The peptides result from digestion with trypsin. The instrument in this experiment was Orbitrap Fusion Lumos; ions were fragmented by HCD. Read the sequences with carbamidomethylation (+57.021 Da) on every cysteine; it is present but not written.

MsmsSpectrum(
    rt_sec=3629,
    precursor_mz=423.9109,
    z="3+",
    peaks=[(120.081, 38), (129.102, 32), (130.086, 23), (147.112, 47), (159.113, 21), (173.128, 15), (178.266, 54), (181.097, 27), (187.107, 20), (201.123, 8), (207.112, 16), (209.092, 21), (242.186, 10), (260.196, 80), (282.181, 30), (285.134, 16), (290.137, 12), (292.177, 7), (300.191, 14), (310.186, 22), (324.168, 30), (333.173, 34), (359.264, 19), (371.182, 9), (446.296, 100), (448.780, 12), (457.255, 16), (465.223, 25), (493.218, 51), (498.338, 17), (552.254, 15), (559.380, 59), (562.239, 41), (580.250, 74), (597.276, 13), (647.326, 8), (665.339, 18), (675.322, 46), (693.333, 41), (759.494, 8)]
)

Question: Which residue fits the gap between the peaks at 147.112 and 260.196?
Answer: The gap is 113.084, which matches leucine or isoleucine (L/I), residue mass 113.084.

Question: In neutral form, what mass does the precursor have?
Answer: In daltons, 1268.711, from (m/z − 1.00728) × 3.

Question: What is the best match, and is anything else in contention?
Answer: EPFHSILSVLK [firm, 99%]

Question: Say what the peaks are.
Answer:
120.08  Imm-F
129.10  y_1-H2O
130.09  y_1-NH3
147.11  y_1
159.11  SV-CO internal
173.13  SI-CO internal
187.11  SV internal
201.12  SI internal
209.09  b_2-H2O
242.19  y_2-H2O
260.20  y_2
282.18  LSV-H2O internal
285.13  FH internal
300.19  LSV internal
359.26  y_3
446.30  y_4
448.78  y_8++
493.22  b_4-H2O
559.38  y_5
580.25  b_5-H2O
693.33  b_6-H2O
759.49  y_7